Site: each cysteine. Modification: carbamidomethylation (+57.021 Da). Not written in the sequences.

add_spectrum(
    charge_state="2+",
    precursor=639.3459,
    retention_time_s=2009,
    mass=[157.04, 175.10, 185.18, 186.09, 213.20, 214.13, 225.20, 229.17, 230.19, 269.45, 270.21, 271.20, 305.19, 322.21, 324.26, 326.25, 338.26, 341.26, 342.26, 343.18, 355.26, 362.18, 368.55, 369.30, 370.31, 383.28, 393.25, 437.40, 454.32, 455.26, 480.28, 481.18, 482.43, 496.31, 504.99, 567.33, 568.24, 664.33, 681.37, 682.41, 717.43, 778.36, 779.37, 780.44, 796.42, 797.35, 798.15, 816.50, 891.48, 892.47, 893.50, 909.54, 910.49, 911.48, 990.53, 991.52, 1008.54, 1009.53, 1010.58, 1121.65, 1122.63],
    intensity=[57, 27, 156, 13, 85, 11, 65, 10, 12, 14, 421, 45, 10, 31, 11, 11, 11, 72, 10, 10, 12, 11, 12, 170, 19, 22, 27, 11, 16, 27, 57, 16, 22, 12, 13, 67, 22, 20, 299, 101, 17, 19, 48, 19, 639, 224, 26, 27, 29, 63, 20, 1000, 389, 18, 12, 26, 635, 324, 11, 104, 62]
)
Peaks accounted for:
* 175.10 = y1
* 270.21 = b3
* 322.21 = y2
* 369.30 = b4
* 370.31 = b4 M+1
* 393.25 = y3
* 455.26 = y8^2
* 480.28 = y4
* 481.18 = y4 M+1
* 482.43 = b5
* 567.33 = y5
* 568.24 = y5 M+1
* 664.33 = y6-NH3
* 681.37 = y6
* 682.41 = y6 M+1
* 779.37 = y7-NH3
* 796.42 = y7
* 797.35 = y7 M+1
* 891.48 = y8-H2O
* 892.47 = y8-NH3
* 893.50 = y8-NH3 M+1
* 909.54 = y8
* 910.49 = y8 M+1
* 991.52 = y9-NH3
* 1008.54 = y9
* 1009.53 = y9 M+1
* 1121.65 = y10
* 1122.63 = y10 M+1
Sequence: GVIVIDNSSAFR (0.99)
Modifications: none | Formula: C56H92N16O18 | Precursor mass error: -0.2 ppm | Intensity explained: 85% | Bonds covered: 10 of 11 | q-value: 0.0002 | Precursor neutral mass: 1276.677 Da

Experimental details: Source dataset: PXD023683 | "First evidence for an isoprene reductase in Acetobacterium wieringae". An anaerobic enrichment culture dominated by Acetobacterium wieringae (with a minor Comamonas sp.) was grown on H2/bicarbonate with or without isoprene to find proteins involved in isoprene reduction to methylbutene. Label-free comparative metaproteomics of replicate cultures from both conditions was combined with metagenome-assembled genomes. The enzyme used for digestion was trypsin. Instrument used: Orbitrap Fusion Lumos. Fragmentation used: HCD. Low-resolution MS/MS; allow 0.5 m/z on fragment masses.